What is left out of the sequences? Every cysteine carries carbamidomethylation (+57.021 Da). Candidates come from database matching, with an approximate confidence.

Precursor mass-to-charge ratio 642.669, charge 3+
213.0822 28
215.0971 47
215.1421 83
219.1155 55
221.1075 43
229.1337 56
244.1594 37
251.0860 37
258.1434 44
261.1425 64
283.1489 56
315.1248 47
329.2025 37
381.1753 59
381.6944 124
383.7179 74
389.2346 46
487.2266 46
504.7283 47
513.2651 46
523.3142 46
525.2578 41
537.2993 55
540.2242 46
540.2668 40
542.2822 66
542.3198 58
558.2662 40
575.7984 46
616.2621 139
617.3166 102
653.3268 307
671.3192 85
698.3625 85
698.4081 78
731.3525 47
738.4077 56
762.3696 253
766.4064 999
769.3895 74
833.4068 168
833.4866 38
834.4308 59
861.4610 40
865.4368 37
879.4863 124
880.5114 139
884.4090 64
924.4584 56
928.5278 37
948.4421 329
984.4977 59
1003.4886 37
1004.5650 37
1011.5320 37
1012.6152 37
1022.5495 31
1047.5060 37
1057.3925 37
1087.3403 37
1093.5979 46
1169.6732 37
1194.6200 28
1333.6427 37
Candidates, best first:
- LPQGEQLLVDAPEM(ox)IEK: near certain, 99%
Modified residues: oxidation on M14
Molecular formula: C84H140N20O29S
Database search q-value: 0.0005
Protein match: Coatomer subunit beta (COLO4_19025, A0A1R3J729)
Residues: 161-177
Organism: Corchorus olitorius
Observed mass: 1924.985 Da
Peak assignments:
ion	m/z
y3	389.2346
y6	762.3696
y6(2+)	381.6944
y7	833.4068
y8	948.4421
y9	1047.5060
b5	525.2578
b6	653.3268
b7	766.4064
b8	879.4863
b10	1093.5979
y2-H2O	258.1434
y6-CH4SO	698.3625
b8-H2O	861.4610
a7	738.4077
int(QGE)	315.1248
int(PEM(ox)I)	487.2266
int(PEM(ox)IE)	616.2621

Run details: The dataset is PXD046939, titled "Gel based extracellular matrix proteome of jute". Sample source (organism): Corchorus olitorius. Recorded for this sample: strain: O-4; material: seedling. The sample was digested using trypsin. What were the spectra measured on? TripleTOF 6600.